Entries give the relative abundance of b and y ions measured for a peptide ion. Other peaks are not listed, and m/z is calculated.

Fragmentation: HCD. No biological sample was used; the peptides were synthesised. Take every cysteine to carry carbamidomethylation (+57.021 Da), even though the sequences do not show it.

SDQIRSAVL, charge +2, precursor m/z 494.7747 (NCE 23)
857.448 ... 100 <b8+>
758.379 ... 87 <b7+>
132.102 ... 59 <y1+>
379.693 ... 38 <b7++>
429.227 ... 38 <b8++>
231.170 ... 25 <y2+>
545.341 ... 22 <y5+>
658.425 ... 20 <y6+>
786.483 ... 18 <y7+>
203.066 ... 13 <b2+>
331.125 ... 13 <b3+>
600.310 ... 11 <b5+>
393.745 ... 10 <y7++>
444.209 ... 4 <b4+>
687.342 ... 3 <b6+>
344.175 ... 1 <b6++>
389.239 ... 1 <y4+>
901.510 ... 1 <y8+>

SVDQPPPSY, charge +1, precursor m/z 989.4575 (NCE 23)
560.271 ... 100 <y5+>
527.246 ... 8 <b5+>
463.219 ... 5 <y4+>
624.299 ... 3 <b6+>
808.384 ... 3 <b8+>
430.193 ... 2 <b4+>
688.330 ... 2 <y6+>
366.166 ... 1 <y3+>

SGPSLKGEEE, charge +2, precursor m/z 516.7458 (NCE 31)
444.719 ... 100 <y8++>
148.060 ... 24 <y1+>
791.378 ... 17 <y7+>
885.431 ... 11 <b9+>
591.262 ... 10 <y5+>
704.346 ... 10 <y6+>
756.389 ... 9 <b8+>
888.431 ... 9 <y8+>
145.061 ... 7 <b2+>
473.230 ... 6 <y9++>
242.114 ... 3 <b3+>
277.103 ... 3 <y2+>
442.230 ... 3 <b5+>
329.146 ... 2 <b4+>
443.219 ... 2 <b9++>
627.346 ... 1 <b7+>
945.452 ... 1 <y9+>

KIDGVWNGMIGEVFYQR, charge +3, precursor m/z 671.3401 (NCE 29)
898.442 ... 100 <y7+>
613.309 ... 56 <y4+>
1001.487 ... 41 <b9+>
870.447 ... 39 <b8+>
712.378 ... 37 <y5+>
1011.526 ... 31 <y8+>
466.241 ... 25 <y3+>
841.420 ... 15 <y6+>
175.119 ... 13 <y1+>
435.727 ... 13 <b8++>
513.303 ... 13 <b5+>
1114.571 ... 11 <b10+>
303.178 ... 8 <y2+>
1300.635 ... 7 <b12+>
1171.593 ... 5 <b11+>
307.158 ... 4 <y4++>
506.267 ... 4 <y8++>
699.382 ... 4 <b6+>
700.356 ... 4 <b13++>